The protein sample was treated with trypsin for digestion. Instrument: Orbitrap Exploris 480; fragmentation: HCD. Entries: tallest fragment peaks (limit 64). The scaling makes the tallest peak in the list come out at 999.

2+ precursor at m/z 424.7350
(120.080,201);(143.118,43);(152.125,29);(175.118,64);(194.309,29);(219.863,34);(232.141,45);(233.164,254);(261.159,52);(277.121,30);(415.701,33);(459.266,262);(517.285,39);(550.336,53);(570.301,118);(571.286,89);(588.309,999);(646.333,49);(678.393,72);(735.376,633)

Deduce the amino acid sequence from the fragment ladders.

Since the precursor at m/z 424.7350 has charge 2+, its neutral mass is 847.455 Da.

Reading from the C-terminal end, the y series starts at water plus a proton (19.018):
y1 175.118: +156.100 = R
y2 232.141: +57.023 = G
y4 459.266: +227.125 = a gap that fits A + R, or L/I + N, or Q + V (order open)
y5 588.309: +129.043 = E
y6 735.376: +147.067 = F
The gap from the last y ion to the whole peptide (MH+) is 113.09, which corresponds to L/I

Sequence with mass gaps: LFE[227.125 Da]GR. L is written for L/I.

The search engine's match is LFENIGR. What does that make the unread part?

NI weighs 227.127, for the gap of 227.125.
Whole peptide: calculated 847.455 Da, measured 847.455.

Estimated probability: 0.99
Ion assignments: 588.309 = y(5) | 735.376 = y(6) | 459.266 = y(4) | 233.164 = a(2) | 120.080 = imm. F | 570.301 = y(5)-H2O | 571.286 = y(5)-NH3 | 175.118 = y(1) | 261.159 = b(2) | 232.141 = y(2)